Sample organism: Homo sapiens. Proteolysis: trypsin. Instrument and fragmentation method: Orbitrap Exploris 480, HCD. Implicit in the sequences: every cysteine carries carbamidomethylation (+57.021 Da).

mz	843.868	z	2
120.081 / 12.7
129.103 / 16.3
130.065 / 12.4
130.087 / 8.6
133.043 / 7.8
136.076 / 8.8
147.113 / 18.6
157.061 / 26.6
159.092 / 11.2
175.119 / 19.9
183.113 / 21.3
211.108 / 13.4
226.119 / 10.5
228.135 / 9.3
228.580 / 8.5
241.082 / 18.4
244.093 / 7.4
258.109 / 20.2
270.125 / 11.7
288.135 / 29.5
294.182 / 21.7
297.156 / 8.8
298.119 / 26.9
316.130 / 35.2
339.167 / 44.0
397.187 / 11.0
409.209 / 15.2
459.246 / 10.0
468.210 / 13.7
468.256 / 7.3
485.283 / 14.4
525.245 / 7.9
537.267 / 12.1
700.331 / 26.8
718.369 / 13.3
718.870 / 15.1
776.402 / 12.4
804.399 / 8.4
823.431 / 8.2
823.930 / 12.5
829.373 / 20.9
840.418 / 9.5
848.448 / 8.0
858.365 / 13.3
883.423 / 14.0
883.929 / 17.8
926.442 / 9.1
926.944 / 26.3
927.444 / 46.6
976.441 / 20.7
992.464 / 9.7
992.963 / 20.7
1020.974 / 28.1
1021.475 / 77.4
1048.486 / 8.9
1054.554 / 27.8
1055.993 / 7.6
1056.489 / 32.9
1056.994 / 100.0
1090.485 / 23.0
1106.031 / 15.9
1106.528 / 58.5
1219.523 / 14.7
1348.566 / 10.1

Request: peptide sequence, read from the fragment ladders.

For precursor m/z 843.868 and charge 2+: neutral mass 1685.721 Da.

y series, C-terminal residue first, counted from water plus a proton (19.018):
y1 147.113: +128.095 = K
y2 294.182: +147.069 = F
y3 409.209: +115.027 = D
y4 537.267: +128.058 = Q
y5 700.331: +163.064 = Y
y6 829.373: +129.042 = E
y7 976.441: +147.068 = F
y8 1090.485: +114.044 = N
y9 1219.523: +129.038 = E
y10 1348.566: +129.043 = E
Difference between MH+ and the last y ion: 338.16 = residues not identified by this step

b series from the N-terminal end, starting value H+ (1.007):
b(n) 211.108: +210.101 = residues not identified by this step
b(n) 339.167: +128.059 = Q
b(n) 468.210: +129.043 = E
b(n) 858.365: +390.155 = residues not identified by this step

Partial sequence: [210.101 Da]QEENFEYQDFK.

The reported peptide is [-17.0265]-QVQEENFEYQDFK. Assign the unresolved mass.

210.101: [-17.0265]-QV, 210.100 by calculation
Its calculated mass is 1685.721 Da, and the precursor gives 1685.721.

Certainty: near certain
Ion assignments: {"b(3)": 339.167, "y(5)": 700.331, "y(8)": 1090.485, "y(2)": 294.182, "a(2)": 183.113, "y(6)": 829.373, "y(7)": 976.441, "y(1)": 147.113, "y(1)-H2O": 129.103, "y(3)": 409.209, "y(9)": 1219.523, "b(4)": 468.210, "b(2)": 211.108, "b(7)": 858.365, "imm. F": 120.081, "y(4)": 537.267, "y(10)": 1348.566, "imm. Y": 136.076, "y(1)-NH3": 130.087}